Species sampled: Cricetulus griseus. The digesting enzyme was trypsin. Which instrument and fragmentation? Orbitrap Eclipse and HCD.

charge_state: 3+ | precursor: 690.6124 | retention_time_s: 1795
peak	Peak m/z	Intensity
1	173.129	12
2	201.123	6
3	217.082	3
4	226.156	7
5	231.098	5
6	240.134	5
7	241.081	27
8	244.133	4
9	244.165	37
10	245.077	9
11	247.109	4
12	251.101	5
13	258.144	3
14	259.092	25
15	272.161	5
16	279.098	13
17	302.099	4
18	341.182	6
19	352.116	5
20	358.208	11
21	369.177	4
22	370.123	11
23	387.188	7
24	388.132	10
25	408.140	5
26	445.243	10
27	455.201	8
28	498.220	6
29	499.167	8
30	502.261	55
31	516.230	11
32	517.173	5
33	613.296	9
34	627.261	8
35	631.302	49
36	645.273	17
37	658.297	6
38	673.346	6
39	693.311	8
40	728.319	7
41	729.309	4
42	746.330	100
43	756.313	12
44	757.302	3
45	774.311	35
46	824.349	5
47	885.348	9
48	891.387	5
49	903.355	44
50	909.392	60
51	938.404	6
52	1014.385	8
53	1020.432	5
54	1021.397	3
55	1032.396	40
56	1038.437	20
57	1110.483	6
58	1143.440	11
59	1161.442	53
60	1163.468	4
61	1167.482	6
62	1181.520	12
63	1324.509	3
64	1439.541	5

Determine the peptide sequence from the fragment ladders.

The precursor is at m/z 690.6124, its charge is 3+, and its neutral mass is 2068.815 Da.

y series (read from the C-terminus; start 19.018, water plus a proton):
y2 244.165: +225.147 = possibly K + P
y3 358.208: +114.043 = N
y4 445.243: +87.035 = S
y5 502.261: +57.018 = G
y6 631.302: +129.041 = E
y7 746.330: +115.028 = D
y8 909.392: +163.062 = Y
y9 1038.437: +129.045 = E
y10 1167.482: +129.045 = E
Last y ion to MH+: 902.34 = residues left unassigned

Take a proton (1.007) as the start and read the b series from the N-terminus:
b2 258.144: +257.137 = possibly E + K, or R + T
b3 387.188: +129.044 = E
b4 516.230: +129.042 = E
b5 645.273: +129.043 = E
b6 774.311: +129.038 = E
b7 903.355: +129.044 = E
b8 1032.396: +129.041 = E
b9 1161.442: +129.046 = E
b10 1324.509: +163.067 = Y
b11 1439.541: +115.032 = D

From these steps alone: (257.137 Da)EEEEEEEYDEGSN(225.147 Da).

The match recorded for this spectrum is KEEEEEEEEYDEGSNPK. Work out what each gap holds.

257.137 Da is KE, whose residues add up to 257.138.
225.147 Da is PK, whose residues add up to 225.148.
Peptide mass: 2068.823 Da (calculated).

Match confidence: very strong
Peak assignments: DE-CO internal (217.08); y2-H2O (226.16); EE-CO internal (231.10); b2-H2O (240.13); EE-H2O internal (241.08); y2 (244.17); DE internal (245.08); YD-CO internal (251.10); b2 (258.14); EE internal (259.09); YD internal (279.10); DEG internal (302.10); y3-NH3 (341.18); y3 (358.21); b3-H2O (369.18); EEE-H2O internal (370.12); b3 (387.19); EEE internal (388.13); EYD internal (408.14); y4 (445.24); y8(2+) (455.20); b4-H2O (498.22); y5 (502.26); b4 (516.23); y6-H2O (613.30); b5-H2O (627.26); y6 (631.30); b5 (645.27); y7-H2O (728.32); y7-NH3 (729.31); y7 (746.33); b6-H2O (756.31); b6 (774.31); b7-H2O (885.35); y8-H2O (891.39); b7 (903.36); y8 (909.39); b8-H2O (1014.39); y9-H2O (1020.43); y9-NH3 (1021.40); b8 (1032.40); y9 (1038.44); b9-H2O (1143.44); b9 (1161.44); y10 (1167.48); b10 (1324.51); b11 (1439.54)
Likely co-fragmented peptide: TVAATNMNETSSR, charge 2, m/z 691.32; its peaks: b2 (201.12); b3 (272.16); y6 (693.31); y8 (938.40); y10 (1110.48); y11 (1181.52)